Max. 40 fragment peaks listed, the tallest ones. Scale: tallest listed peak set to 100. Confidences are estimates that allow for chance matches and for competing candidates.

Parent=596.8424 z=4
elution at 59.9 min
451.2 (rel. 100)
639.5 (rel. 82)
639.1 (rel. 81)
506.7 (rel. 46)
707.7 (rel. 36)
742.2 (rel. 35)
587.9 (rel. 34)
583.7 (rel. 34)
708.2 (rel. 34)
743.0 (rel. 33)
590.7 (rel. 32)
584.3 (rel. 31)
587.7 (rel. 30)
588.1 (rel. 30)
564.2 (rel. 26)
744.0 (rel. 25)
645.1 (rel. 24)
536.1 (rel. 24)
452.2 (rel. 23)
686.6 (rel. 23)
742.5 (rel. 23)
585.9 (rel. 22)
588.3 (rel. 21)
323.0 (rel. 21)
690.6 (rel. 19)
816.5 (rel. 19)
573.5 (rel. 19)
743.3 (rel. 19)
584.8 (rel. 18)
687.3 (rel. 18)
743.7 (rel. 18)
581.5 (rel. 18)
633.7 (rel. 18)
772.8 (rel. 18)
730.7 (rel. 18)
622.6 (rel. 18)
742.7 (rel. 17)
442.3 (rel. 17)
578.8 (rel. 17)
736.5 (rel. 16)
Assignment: [TMTpro]-M[Oxidation]FVGGLSWDTSK[TMTpro]K[TMTpro]
How sure: 99%
Elemental formula: C90[13C]21H177N19[15N]6O29S
Error: +0.6 ppm
Explained intensity: 22%
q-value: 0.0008
Protein: Heterogeneous nuclear ribonucleoprotein A/B (HNRNPAB, Q99729)
Residues: 71-83
Organism: Homo sapiens
Precursor neutral mass: 2383.340 Da
Ion assignments:
- y(2)^2+, 442.3
- y(1), 451.2
- b(7)^2+, 506.7
- y(6)^2+, 687.3
- b(10)^2+, 707.7
- y(7)^2+, 730.7
- b(11)-H2O^2+, 742.5

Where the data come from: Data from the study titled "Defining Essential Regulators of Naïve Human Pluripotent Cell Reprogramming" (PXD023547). Sampled organism(s): Homo sapiens. The sample: material: pluripotent stem cell chromatin; extract: anti-PCGF3+5 chromatin immunoprecipitation (RIME). Proteins were subjected to digestion with trypsin. The spectra come from Orbitrap Fusion Lumos, and fragmentation was by CID. The fragment scans are low resolution (about ±0.5 m/z).